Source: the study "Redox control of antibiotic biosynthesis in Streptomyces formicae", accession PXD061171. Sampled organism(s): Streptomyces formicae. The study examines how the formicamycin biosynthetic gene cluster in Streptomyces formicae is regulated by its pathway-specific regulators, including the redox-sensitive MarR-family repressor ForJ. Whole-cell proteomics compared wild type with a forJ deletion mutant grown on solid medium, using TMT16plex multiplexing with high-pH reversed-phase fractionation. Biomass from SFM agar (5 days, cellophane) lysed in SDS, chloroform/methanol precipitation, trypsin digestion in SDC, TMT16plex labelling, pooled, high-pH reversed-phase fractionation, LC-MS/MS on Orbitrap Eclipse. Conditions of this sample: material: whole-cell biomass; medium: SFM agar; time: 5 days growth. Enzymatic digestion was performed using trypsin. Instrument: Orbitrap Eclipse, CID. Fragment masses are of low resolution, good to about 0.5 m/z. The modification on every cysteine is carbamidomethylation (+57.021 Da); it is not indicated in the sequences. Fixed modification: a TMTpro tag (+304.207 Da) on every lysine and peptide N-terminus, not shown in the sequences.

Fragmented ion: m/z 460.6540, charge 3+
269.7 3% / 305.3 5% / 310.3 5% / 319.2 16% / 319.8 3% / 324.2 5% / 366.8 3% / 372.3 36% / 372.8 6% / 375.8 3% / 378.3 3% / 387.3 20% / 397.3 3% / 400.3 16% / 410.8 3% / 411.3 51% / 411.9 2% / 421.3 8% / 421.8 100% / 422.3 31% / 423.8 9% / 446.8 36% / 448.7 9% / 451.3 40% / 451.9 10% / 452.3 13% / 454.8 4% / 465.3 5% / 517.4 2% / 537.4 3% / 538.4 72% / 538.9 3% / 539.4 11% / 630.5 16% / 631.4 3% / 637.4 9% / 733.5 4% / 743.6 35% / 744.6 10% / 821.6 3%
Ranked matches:
1. IVLLVSK | very high
Precursor error: -0.5 ppm | Share of listed intensity explained: 59% | Bonds covered: 5 of 6 | Protein: Formyltetrahydrofolate deformylase (purU, A0A291QAR4) | Protein positions: 110-116 | Organism: Streptomyces formicae | Neutral mass: 1378.940 Da
Assigned peaks: 269.7 y2++; 319.2 y3++; 366.8 y4-H2O++; 372.3 b4++; 375.8 y4++; 421.8 b5++; 423.8 y5-NH3++ or y5-H2O++; 451.3 y1; 465.3 b6++; 517.4 b2; 538.4 y2; 630.5 b3; 631.4 b3 13C; 637.4 y3; 733.5 y4-NH3; 743.6 b4; 744.6 b4 13C